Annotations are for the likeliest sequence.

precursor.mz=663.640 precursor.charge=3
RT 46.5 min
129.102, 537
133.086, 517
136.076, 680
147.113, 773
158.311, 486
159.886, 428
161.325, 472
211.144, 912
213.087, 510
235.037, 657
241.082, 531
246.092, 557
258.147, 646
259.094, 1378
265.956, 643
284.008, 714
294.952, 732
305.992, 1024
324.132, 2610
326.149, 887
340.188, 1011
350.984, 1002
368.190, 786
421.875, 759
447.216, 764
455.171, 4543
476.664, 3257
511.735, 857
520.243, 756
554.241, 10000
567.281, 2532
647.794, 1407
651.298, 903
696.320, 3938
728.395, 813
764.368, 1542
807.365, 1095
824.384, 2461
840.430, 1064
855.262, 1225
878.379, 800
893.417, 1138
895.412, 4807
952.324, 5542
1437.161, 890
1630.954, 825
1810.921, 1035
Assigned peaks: 129.102 (y1-18), 136.076 (Y immonium), 147.113 (y1), 211.144 (internal PL), 241.082 (internal EE-18), 258.147 (y2-18), 259.094 (internal EE), 324.132 (b3), 326.149 (b6(2+)), 340.188 (internal PLE), 447.216 (b8(2+)), 455.171 (b4), 511.735 (b9(2+)), 554.241 (b5), 567.281 (y4), 651.298 (b6), 696.320 (y5), 764.368 (b7), 807.365 (y6-17), 824.384 (y6), 878.379 (y7-17), 893.417 (b8), 895.412 (y7)
Assignment: DHAMVPLEEAAQEYQEK selected as M+1
Confidence: 90%
Modified residues: none
Chemical formula: C85H130N22O31S
Calculated monoisotopic mass: 1986.8993 Da
Matched intensity: 63%
Cleavages seen: 12 of 16
Source protein: E3 ubiquitin-protein ligase TRIM21 (TRIM21, P19474)
Position in protein: 122-138
Protein's organism: Homo sapiens

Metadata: Species of origin: Homo sapiens. Digestion was done with trypsin. Dissociation method: HCD.